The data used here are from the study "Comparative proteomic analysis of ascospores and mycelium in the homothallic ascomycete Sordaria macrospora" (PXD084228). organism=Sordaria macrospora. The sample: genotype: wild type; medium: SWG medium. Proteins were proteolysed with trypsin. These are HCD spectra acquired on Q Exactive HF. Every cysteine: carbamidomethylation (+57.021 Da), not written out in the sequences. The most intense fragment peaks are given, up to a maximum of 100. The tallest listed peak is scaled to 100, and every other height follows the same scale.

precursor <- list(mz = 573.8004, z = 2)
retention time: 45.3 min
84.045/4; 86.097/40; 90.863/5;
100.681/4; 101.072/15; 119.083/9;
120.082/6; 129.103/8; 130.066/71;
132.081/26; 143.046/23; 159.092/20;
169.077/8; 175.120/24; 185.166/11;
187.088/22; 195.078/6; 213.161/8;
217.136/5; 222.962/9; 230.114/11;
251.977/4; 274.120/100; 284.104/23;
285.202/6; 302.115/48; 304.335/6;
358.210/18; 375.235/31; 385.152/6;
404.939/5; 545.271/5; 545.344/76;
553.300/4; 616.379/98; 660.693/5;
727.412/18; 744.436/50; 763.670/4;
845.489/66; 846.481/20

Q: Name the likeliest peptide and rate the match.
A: DWTQAGILSR, near certain, 99%

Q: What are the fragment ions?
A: 84.045 immonium Q-NH3; 86.097 immonium L/I; 101.072 immonium Q; 159.092 immonium W; 175.120 y1; 230.114 internal TQ; 274.120 a2; 284.104 b2-H2O; 302.115 b2; 358.210 y3-NH3; 375.235 y3; 385.152 b3-H2O; 545.344 y5; 616.379 y6; 727.412 y7-NH3; 744.436 y7; 845.489 y8

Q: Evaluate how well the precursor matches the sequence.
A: A theoretical m/z of 573.7987 puts the error at +2.9 ppm.

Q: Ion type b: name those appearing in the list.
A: b2.